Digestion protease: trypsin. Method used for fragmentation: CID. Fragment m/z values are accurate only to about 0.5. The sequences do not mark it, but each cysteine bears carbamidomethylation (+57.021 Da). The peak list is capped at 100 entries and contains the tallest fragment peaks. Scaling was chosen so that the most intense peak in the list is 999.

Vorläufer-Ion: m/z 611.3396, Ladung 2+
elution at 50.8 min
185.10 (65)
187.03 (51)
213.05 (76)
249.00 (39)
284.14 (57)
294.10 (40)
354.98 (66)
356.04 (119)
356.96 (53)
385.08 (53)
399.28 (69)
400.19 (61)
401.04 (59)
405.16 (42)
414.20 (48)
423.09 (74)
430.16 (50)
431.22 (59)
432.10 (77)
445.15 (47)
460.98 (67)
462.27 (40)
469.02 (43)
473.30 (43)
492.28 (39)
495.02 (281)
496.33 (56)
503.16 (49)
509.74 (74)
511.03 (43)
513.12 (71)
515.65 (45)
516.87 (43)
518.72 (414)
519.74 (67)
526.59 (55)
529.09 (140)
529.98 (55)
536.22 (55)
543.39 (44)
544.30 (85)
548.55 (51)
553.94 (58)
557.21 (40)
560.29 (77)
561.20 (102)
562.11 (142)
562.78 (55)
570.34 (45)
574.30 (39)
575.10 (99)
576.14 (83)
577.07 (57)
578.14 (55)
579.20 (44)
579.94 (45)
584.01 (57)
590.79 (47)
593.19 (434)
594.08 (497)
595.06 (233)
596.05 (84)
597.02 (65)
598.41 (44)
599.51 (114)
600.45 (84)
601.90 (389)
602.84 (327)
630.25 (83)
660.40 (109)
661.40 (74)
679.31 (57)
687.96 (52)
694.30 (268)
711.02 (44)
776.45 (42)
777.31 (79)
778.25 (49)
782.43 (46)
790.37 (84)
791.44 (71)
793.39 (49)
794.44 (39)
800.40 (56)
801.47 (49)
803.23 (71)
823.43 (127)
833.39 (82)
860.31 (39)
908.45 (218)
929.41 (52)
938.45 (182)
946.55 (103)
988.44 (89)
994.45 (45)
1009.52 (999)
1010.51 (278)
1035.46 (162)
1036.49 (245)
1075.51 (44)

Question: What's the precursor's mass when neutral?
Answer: A neutral mass of 1220.665 Da follows from (m/z − 1.00728) × 2.

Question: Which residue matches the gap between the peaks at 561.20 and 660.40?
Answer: The difference is 99.20, which corresponds to valine (V), residue mass 99.07.

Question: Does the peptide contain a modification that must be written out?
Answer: The answer is no.

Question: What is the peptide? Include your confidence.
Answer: LVADYVEVVSK, 99%

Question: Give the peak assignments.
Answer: 185.10 a2, 213.05 b2, 284.14 b3, 399.28 b4, 414.20 y4-H2O, 544.30 y5-NH3 or b5-H2O, 561.20 y5, 562.11 b5, 601.90 precursor-H2O 2+, 660.40 y6, 790.37 b7, 823.43 y7, 938.45 y8, 988.44 b9, 1009.52 y9, 1010.51 y9 13C, 1075.51 b10

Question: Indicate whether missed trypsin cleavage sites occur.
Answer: None were missed.

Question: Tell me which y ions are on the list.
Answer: y5, y6, y7, y8 and y9.

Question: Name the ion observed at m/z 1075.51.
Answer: For m/z 1075.51, the assignment is b10: the first 10 residues (LVADYVEVVS), charge 1+.